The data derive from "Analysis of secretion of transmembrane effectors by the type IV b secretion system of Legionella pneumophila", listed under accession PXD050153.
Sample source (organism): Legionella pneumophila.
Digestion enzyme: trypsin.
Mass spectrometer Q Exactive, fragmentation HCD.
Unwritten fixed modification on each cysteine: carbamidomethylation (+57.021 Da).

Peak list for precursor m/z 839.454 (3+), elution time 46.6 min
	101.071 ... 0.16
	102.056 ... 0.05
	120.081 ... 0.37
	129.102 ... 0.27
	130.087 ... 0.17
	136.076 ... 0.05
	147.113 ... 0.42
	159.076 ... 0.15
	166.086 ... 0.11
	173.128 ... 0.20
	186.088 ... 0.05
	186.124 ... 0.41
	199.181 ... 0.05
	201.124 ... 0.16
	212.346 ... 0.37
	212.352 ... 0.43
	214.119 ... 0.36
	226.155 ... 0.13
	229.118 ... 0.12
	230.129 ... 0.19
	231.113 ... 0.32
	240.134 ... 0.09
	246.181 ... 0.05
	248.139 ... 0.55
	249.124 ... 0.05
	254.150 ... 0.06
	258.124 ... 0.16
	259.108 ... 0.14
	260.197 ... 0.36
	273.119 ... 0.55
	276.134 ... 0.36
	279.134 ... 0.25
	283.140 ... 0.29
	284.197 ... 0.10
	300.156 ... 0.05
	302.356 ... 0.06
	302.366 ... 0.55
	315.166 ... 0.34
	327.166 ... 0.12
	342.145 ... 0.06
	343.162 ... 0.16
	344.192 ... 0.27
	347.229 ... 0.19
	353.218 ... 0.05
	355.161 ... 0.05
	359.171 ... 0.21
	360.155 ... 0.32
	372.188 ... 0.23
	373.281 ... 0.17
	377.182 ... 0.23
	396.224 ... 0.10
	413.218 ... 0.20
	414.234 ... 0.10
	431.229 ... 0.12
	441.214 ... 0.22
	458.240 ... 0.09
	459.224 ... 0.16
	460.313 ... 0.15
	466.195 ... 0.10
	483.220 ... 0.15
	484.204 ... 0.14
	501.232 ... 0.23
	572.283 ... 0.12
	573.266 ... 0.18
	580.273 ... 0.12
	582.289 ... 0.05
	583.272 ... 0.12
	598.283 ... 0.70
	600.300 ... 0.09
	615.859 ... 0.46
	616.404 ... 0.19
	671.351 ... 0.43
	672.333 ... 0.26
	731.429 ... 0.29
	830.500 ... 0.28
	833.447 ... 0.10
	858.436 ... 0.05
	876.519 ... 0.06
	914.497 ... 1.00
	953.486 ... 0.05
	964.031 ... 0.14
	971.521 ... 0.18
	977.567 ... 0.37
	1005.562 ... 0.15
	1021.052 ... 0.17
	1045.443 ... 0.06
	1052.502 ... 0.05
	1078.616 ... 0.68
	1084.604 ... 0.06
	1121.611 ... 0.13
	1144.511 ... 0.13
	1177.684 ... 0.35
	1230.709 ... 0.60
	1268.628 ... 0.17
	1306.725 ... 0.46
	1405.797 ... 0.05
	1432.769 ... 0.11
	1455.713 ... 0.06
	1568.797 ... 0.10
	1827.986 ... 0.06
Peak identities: y1 +K = 147.113, y2 +I = 260.197, y3 +I = 373.281, y7 = 876.519, y8 +E = 1005.562, y10 +PK = 1230.709, y10^2+ = 615.859, y12 +SD = 1432.769, y16 = 1827.986, y16^2+ = 914.497, y17^2+ +V = 964.031, y18^2+ +N = 1021.052, b2 +QF = 276.134, b3 +T = 377.182, y1-H2O = 129.102, y1-NH3 = 130.087, b2-H2O = 258.124, b2-NH3 = 259.108, b3-H2O = 359.171, b3-NH3 = 360.155, b4-H2O = 458.240, b4-NH3 = 459.224, b5-H2O = 572.283, b5-NH3 = 573.266, b6-H2O = 671.351, b6-NH3 = 672.333, b9-H2O = 953.486, b12-H2O = 1268.628, a1 = 101.071, a2 = 248.139, prec-H2O^3+ = 833.447, internal VPG = 254.150, internal PGQ = 283.140, internal TVN = 315.166, internal PGQL = 396.224, internal TVNV = 414.234, internal PGQLSD = 598.283, immonium E = 102.056, immonium F = 120.081
Possible identities:
1. QFTVNVPGQLSDPKEFENIIIK (high)
Molecular formula: C115H182N28O35 | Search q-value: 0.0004 | Precursor neutral mass: 2515.340 Da | Specificity: one end was not made by the enzyme | Stretches of unproven order: Q1-F2, P7-L10, S11-D12, P13-K14, F16-I19